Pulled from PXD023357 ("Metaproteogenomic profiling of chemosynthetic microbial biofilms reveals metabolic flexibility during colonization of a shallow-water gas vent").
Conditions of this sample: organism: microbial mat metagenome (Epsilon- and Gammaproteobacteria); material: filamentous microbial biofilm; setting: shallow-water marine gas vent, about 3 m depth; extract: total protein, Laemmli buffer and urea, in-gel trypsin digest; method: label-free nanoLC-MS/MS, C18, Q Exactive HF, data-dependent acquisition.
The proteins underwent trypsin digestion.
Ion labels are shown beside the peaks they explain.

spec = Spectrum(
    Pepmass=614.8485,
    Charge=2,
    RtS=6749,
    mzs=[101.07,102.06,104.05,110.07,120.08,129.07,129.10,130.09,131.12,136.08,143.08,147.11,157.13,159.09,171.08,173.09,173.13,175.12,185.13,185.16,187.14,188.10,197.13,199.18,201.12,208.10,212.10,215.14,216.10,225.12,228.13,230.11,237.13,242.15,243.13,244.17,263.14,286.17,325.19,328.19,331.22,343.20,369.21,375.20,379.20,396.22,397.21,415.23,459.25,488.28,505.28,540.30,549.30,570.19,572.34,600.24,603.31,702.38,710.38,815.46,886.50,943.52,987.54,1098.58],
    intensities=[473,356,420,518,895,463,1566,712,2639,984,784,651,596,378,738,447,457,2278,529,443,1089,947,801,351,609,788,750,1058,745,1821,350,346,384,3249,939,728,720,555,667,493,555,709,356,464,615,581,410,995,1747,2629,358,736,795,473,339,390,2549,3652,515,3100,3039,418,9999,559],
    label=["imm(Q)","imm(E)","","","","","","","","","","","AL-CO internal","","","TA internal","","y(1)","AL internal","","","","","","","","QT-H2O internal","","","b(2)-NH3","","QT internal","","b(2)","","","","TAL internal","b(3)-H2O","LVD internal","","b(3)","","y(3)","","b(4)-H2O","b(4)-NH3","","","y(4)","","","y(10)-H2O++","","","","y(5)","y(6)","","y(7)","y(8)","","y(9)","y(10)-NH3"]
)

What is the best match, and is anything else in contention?
LQTALVDLAER (confidence 99%)

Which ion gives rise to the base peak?
m/z 987.54 corresponds to y(9), i.e. the last 9 residues (TALVDLAER), charge 1+.

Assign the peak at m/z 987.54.
The annotation at m/z 987.54 is y(9), which stands for the last 9 residues (TALVDLAER), charge 1+.

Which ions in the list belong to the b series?
b2 and b3.

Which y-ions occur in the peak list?
y1, y3, y4, y5, y6, y7, y8 and y9.